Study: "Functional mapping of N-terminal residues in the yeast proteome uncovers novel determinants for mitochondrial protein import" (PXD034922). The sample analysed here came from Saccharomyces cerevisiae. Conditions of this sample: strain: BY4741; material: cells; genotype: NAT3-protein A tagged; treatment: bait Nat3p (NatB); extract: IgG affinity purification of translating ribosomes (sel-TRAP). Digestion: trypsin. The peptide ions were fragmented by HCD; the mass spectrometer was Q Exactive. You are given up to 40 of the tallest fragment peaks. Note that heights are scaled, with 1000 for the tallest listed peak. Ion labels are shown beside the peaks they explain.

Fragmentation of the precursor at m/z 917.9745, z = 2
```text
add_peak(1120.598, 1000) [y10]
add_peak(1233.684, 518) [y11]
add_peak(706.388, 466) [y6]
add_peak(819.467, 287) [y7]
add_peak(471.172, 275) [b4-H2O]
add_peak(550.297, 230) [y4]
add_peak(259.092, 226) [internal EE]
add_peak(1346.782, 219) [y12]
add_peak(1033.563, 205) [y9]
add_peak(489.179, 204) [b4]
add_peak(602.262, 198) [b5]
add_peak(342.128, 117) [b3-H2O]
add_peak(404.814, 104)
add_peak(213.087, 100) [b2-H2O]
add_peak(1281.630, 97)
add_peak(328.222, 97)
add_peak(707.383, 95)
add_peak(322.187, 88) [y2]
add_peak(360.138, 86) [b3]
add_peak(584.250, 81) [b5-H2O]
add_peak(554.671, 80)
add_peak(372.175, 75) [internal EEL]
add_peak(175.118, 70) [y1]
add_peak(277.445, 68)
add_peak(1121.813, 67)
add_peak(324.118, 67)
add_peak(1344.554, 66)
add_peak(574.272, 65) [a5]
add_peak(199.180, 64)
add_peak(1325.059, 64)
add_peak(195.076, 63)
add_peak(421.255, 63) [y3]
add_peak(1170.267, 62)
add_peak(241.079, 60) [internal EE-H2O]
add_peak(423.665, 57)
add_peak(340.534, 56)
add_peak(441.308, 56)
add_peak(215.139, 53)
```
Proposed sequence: ETEELISDVLGVEVFR
Certainty: 0.99
Molecular formula: C81H131N19O29; Calculated mass: 1833.9360 Da; Mass error: -0.9 ppm; Explained intensity: 79%; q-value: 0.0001; Precursor neutral mass: 1833.934 Da